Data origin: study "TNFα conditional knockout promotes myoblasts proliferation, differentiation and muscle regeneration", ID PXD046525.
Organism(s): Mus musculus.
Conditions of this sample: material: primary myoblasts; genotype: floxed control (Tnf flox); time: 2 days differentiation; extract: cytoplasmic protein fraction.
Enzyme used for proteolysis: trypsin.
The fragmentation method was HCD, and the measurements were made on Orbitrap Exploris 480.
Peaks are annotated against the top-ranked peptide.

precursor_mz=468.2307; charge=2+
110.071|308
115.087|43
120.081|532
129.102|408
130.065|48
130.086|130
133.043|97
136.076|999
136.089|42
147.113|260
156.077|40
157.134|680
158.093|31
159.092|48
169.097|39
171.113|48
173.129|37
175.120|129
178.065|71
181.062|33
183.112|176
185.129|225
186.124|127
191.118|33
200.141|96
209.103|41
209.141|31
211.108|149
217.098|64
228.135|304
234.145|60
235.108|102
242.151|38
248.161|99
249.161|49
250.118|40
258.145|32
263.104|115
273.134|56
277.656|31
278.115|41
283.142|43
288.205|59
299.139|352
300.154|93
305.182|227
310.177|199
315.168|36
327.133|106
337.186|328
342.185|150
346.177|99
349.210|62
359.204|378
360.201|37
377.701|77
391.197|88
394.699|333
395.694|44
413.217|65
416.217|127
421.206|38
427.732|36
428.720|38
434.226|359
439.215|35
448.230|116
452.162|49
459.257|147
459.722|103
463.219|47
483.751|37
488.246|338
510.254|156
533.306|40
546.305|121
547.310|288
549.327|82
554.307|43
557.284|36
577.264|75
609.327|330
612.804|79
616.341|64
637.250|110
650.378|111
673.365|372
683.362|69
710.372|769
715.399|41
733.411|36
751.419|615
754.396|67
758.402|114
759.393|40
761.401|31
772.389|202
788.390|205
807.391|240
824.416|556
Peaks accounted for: 129.10 is y1-H2O; 130.09 is y1-NH3; 136.08 is immonium Y; 147.11 is y1; 299.14 is a2; 310.18 is y2; 327.13 is b2; 421.21 is y3-H2O; 439.22 is y3; 459.72 is p-NH3 2+; 510.25 is y4; 609.33 is y5; 772.39 is y6
Putative peptide: YYVAEYK, 0.95
Molecular formula: C46H62N8O13; Theoretical neutral mass: 934.4436 Da; Mass error: +3.4 ppm; Explained intensity: 22%; Bond coverage: 6 of 6; Source protein: NADH dehydrogenase [ubiquinone] 1 alpha subcomplex assembly factor 2 (Ndufaf2, Q59J78); Location: 33-39; Protein's organism: Mus musculus; Termini: one end was not made by the enzyme